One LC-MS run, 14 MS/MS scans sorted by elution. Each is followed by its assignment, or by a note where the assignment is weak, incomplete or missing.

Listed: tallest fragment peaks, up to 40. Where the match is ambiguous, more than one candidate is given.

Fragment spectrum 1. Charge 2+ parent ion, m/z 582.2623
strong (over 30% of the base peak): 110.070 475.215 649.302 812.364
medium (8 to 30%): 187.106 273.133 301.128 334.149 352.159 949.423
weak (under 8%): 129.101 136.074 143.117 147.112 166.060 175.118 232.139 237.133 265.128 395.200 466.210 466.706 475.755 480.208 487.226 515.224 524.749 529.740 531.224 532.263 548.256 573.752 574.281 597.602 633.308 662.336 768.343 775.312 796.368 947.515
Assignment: DVHYTH[Oxidation]YGR (favoured)
Fragment matches: 110.070 is imm H | 136.074 is imm Y | 175.118 is y1 | 187.106 is a2 | 232.139 is y2 | 237.133 is int(VH) | 273.133 is int(HY-CO) | 301.128 is int(HY) | 334.149 is b3-H2O | 352.159 is b3 | 395.200 is y3 | 466.210 is y7-H2O++ | 475.215 is y7++ | 487.226 is a4 | 515.224 is b4 | 524.749 is y8++ | 531.224 is y4-NH3 | 548.256 is y4 | 573.752 is prec-NH3++ | 649.302 is y5 | 812.364 is y6 | 949.423 is y7

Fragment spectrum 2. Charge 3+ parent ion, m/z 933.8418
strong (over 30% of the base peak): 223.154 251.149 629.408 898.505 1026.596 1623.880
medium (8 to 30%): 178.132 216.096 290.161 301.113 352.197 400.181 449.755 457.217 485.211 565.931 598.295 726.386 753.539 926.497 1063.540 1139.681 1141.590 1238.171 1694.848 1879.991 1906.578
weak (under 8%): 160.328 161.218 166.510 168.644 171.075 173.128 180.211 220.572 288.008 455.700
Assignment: HITVNGEVVNIPSYHLKPGDK[Carbamidomethyl]VAVR (outside chance)
Fragment matches: 223.154 is a2 | 251.149 is b2 | 301.113 is int(NGE) | 352.197 is b3 | 400.181 is int(VNGE) | 449.755 is y8++ | 485.211 is int(PSYH) | 598.295 is int(PSYHL) | 629.408 is y5 | 726.386 is int(PSYHLK) | 898.505 is y8 | 1026.596 is y9 | 1063.540 is b10 | 1139.681 is y10 | 1623.880 is y14

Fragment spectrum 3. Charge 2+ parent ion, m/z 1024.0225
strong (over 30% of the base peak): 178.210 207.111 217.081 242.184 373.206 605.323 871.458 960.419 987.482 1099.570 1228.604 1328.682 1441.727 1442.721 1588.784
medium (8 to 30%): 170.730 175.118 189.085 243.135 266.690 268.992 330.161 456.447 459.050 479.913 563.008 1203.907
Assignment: SEIKFNVELDENRVPEK picked at isotope +1 (secure)
Fragment matches: 189.085 is a2 | 217.081 is b2 | 242.184 is int(IK) | 243.135 is int(EI) | 330.161 is b3 | 373.206 is y3 | 605.323 is b5 | 871.458 is y7 | 1099.570 is y9 | 1228.604 is y10 | 1441.727 is y12 | 1442.721 is y12 13C | 1588.784 is y13

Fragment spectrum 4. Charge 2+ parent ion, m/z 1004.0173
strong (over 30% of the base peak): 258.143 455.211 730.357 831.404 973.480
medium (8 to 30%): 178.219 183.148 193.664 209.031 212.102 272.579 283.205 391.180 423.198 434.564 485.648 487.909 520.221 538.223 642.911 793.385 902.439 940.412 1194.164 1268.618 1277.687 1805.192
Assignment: LKN[Deamidated]GHLDAAIAATPLEDEK (probable)
Fragment matches: 258.143 is y2-H2O | 391.180 is y3 | 423.198 is int(N[Deamidated]GHL) | 455.211 is int(PLED) | 520.221 is y4 | 730.357 is y6 | 831.404 is y7 | 902.439 is y8 | 973.480 is y9 | 1277.687 is b13

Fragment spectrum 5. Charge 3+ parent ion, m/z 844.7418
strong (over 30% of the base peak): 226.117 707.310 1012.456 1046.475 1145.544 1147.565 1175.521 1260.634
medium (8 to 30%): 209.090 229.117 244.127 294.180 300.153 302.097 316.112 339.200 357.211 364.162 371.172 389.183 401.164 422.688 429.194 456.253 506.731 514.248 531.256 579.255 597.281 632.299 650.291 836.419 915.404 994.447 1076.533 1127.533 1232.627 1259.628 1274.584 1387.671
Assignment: not identified

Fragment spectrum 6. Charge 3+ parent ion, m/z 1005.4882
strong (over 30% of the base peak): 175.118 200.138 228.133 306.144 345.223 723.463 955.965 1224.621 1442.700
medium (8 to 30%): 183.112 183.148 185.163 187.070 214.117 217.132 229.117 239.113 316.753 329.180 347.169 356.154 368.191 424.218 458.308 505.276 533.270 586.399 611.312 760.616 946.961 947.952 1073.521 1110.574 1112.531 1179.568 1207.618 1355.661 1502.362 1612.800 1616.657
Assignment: NITGFIVENDPSNGISMNEEEHKLGIR picked at isotope +1 (secure)
Fragment matches: 175.118 is y1 | 200.138 is a2 | 228.133 is b2 | 229.117 is int(VE) | 306.144 is int(TGF) | 329.180 is b3 | 345.223 is y3 | 356.154 is int(PSNG) | 368.191 is b4-H2O | 458.308 is y4 | 505.276 is a5 | 533.270 is b5 | 586.399 is y5 | 723.463 is y6 | 946.961 is y17-H2O++ | 955.965 is y17++ | 1110.574 is y9 | 1224.621 is y10 | 1355.661 is y11 | 1442.700 is y12 | 1612.800 is y14

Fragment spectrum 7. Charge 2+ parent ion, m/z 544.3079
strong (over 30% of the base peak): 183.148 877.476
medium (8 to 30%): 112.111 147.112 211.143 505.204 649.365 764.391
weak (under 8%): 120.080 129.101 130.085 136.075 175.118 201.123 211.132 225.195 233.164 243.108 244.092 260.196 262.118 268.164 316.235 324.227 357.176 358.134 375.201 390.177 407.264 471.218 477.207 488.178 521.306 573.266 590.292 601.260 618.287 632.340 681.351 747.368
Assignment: [Delta:H(2)C(2)]-ALLDQNFIK (favoured)
Fragment matches: 120.080 is imm F | 129.101 is y1-H2O | 130.085 is y1-NH3 | 147.112 is y1 | 183.148 is a2 | 211.143 is b2 | 243.108 is int(QN) | 244.092 is int(DQ) | 260.196 is y2 | 262.118 is int(NF) | 324.227 is b3 | 357.176 is int(LDQ) | 358.134 is int(DQN) | 375.201 is int(NFI) | 390.177 is int(QNF) | 407.264 is y3 | 471.218 is int(LDQN) | 505.204 is int(DQNF) | 521.306 is y4 | 632.340 is y5-NH3 | 649.365 is y5 | 681.351 is b6 | 747.368 is y6-NH3 | 764.391 is y6 | 877.476 is y7

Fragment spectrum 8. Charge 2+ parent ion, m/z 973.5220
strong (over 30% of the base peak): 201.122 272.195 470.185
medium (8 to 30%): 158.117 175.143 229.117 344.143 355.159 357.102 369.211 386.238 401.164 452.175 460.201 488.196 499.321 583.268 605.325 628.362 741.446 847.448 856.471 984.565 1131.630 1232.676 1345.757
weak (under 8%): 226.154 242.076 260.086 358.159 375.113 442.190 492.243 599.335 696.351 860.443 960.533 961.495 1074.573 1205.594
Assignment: no peptide assigned

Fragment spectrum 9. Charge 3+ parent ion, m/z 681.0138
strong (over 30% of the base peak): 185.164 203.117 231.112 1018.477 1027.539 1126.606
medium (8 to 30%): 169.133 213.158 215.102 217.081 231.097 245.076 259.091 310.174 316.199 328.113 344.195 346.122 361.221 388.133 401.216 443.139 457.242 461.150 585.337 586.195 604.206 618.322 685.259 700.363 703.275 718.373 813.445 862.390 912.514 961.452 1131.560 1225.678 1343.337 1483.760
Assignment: IVDTEDE[Methyl]VVDVLDKFYK (favoured); alternatively IVDTE[Methyl]DEVVDVLDKFYK (outside chance); alternatively IVDTED[Methyl]EVVDVLDKFYK (outside chance)
Fragment matches (top candidate): 185.164 is a2 | 213.158 is b2 | 310.174 is y2 | 328.113 is int(DTE-H2O) | 346.122 is int(DTE) | 388.133 is int(EDE[Methyl]) | 457.242 is y3 | 461.150 is int(DTED) | 585.337 is y4 | 700.363 is y5 | 813.445 is y6 | 912.514 is y7 | 1027.539 is y8 | 1126.606 is y9 | 1225.678 is y10 | 1483.760 is y12

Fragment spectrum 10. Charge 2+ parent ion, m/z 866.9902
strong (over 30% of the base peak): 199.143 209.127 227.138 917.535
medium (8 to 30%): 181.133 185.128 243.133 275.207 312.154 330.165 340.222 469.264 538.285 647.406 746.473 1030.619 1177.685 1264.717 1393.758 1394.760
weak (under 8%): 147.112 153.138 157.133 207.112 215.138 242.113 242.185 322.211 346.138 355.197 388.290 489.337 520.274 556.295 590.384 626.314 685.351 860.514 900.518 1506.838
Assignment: [Acetyl]-LALESFLGNVGTTLKK (probable)
Fragment matches: 147.112 is y1 | 157.133 is int(AL-CO) | 185.128 is int(AL) | 199.143 is a2 | 209.127 is b2-H2O | 215.138 is int(TL) | 227.138 is b2 | 242.185 is int(LK) | 243.133 is int(LE) | 275.207 is y2 | 312.154 is int(LES-H2O) | 322.211 is b3-H2O | 330.165 is int(LES) | 340.222 is b3 | 388.290 is y3 | 469.264 is b4 | 489.337 is y4 | 538.285 is b5-H2O | 556.295 is b5 | 590.384 is y5 | 647.406 is y6 | 685.351 is b6-H2O | 746.473 is y7 | 860.514 is y8 | 900.518 is y9-NH3 | 917.535 is y9 | 1030.619 is y10 | 1177.685 is y11 | 1264.717 is y12 | 1393.758 is y13 | 1394.760 is y13 13C | 1506.838 is y14

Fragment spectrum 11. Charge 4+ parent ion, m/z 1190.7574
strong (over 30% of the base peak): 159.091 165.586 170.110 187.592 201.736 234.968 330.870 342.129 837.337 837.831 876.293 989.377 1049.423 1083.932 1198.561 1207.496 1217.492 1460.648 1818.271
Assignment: DTDEYHDIVEGHFDFFESIDAWNSDWKFDPEDAEYFISK picked at isotope +1 (uncertain)
Fragment matches: 159.091 is imm W | 342.129 is int(DPE) | 837.337 is b14++ | 837.831 is b14++ 13C | 876.293 is b7 | 989.377 is b8 | 1198.561 is y10 | 1217.492 is b10 | 1460.648 is y12

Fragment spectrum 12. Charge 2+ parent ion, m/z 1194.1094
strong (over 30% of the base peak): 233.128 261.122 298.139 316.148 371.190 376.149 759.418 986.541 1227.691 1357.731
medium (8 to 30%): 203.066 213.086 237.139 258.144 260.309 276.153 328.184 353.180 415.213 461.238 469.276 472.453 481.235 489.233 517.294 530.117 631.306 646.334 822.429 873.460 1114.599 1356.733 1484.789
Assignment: DSLVDPYIQELQLNLEQIEK (secure)
Fragment matches: 203.066 is b2 | 213.086 is int(DP) | 233.128 is int(PY-CO) | 258.144 is y2-H2O | 261.122 is int(PY) | 276.153 is y2 | 298.139 is b3-H2O | 316.148 is b3 | 328.184 is int(LVD) | 353.180 is int(IQE-H2O) | 371.190 is int(IQE) | 376.149 is int(DPY) | 415.213 is b4 | 469.276 is int(LQLN) | 489.233 is int(DPYI) | 517.294 is y4 | 631.306 is int(PYIQE) | 646.334 is y5 | 759.418 is y6 | 873.460 is y7 | 986.541 is y8 | 1114.599 is y9 | 1227.691 is y10 | 1356.733 is y11 | 1357.731 is y11 13C | 1484.789 is y12

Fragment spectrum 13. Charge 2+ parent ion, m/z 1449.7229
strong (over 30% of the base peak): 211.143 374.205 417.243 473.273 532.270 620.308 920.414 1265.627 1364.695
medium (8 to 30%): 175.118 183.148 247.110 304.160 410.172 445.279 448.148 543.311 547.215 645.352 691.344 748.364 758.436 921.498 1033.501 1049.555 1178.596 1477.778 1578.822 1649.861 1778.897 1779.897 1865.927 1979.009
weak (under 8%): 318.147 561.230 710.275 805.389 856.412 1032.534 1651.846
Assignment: [Delta:H(2)C(2)]-LAYVM[Oxidation]AGGDLSEATLVSEQYLLDIER (probable)
Fragment matches: 175.118 is y1 | 183.148 is a2 | 211.143 is b2 | 247.110 is int(VM[Oxidation]) | 304.160 is y2 | 318.147 is int(VM[Oxidation]A) | 374.205 is b3 | 410.172 is int(YVM[Oxidation]) | 417.243 is y3 | 445.279 is a4 | 473.273 is b4 | 532.270 is y4 | 620.308 is b5 | 645.352 is y5 | 691.344 is b6 | 748.364 is b7 | 758.436 is y6 | 805.389 is b8 | 856.412 is b9-CH4SO | 920.414 is b9 | 921.498 is y7 | 1032.534 is y8-NH3 | 1033.501 is b10 | 1049.555 is y8 | 1178.596 is y9 | 1265.627 is y10 | 1364.695 is y11 | 1477.778 is y12 | 1578.822 is y13 | 1649.861 is y14 | 1778.897 is y15 | 1779.897 is y15 13C | 1865.927 is y16 | 1979.009 is y17

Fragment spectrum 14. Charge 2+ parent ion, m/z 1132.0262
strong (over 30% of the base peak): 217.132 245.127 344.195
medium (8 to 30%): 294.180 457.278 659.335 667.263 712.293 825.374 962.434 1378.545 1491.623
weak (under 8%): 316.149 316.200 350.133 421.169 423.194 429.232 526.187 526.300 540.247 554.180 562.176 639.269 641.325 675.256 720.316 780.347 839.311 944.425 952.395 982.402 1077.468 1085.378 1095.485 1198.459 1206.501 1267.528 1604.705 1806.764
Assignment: [Delta:H(2)C(2)]-FAVLSDILGDEDHLGDMDFK (probable)
Fragment matches: 217.132 is a2 | 245.127 is b2 | 294.180 is y2 | 316.149 is int(LSD) | 316.200 is a3 | 344.195 is b3 | 423.194 is int(DHLG) | 429.232 is int(LSDI) | 457.278 is b4 | 526.300 is b5-H2O | 540.247 is y4 | 641.325 is b6-H2O | 659.335 is b6 | 712.293 is y6 | 825.374 is y7 | 944.425 is y8-H2O | 962.434 is y8 | 1077.468 is y9 | 1206.501 is y10 | 1378.545 is y12 | 1491.623 is y13 | 1604.705 is y14 | 1806.764 is y16

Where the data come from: Sample organism: Flavobacterium johnsoniae UW101. Recorded for this sample: strain: UW101; material: soluble fraction; extract: SDS-PAGE gel bands, trypsin digest. The proteins were cleaved with trypsin. Tandem mass spectra were obtained on Orbitrap Fusion Lumos.